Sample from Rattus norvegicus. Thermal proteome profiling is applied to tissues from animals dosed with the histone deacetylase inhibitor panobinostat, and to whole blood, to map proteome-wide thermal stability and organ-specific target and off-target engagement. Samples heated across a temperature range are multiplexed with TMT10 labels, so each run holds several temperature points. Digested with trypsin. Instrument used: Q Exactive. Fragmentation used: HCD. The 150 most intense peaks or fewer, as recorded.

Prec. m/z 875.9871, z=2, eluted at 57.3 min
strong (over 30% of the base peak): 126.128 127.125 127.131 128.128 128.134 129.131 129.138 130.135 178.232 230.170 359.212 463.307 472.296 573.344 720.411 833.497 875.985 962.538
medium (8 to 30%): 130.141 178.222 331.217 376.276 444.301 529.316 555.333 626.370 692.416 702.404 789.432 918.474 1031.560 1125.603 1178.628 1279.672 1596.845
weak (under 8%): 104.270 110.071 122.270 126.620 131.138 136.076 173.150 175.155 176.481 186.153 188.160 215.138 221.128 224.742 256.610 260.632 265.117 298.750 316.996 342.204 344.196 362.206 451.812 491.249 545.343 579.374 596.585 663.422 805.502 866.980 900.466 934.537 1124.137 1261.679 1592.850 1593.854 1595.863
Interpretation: (+229.16)-EITFLEYYSK(+229.16), probability 99%
Mods: a TMT 6/10/11-plex tag on the N-terminus and a TMT 6/10/11-plex tag on K10; Precursor mass error: +0.1 ppm; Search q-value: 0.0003; Protein: Piwi-like RNA-mediated gene silencing 2 (Piwil2, A0ABK0L723); Location: 481-490; Protein's organism: Rattus norvegicus; Neutral mass: 1749.960 Da; Order not fixed by the main ion series: none
Peak labels: 126.13 reporter, 230.17 whole tag, 359.21 b1, 127.13 reporter, 128.13 reporter, 127.13 reporter, 128.13 reporter, 962.54 b6, 720.41 b4, 875.99 parent(2+), 130.14 reporter, 573.34 b3, 129.13 reporter, 472.30 b2, 833.50 b5, 129.14 reporter, 463.31 y2, 626.37 y3, 789.43 y4, 331.22 a1, 376.28 y1, 130.14 reporter, 918.47 y5, 1031.56 y6, 1125.60 b7, 444.30 a2, 1178.63 y7, 692.42 a4, 1279.67 y8, 702.40 b4-H2O, 555.33 b3-H2O, 900.47 y5-H2O, 362.21 internal ITF, 805.50 a5, 136.08 imm(Y), 934.54 a6, 344.20 internal ITF-H2O, 491.25 internal TFLE, 866.98 parent-H2O(2+), 215.14 internal IT, 131.14 reporter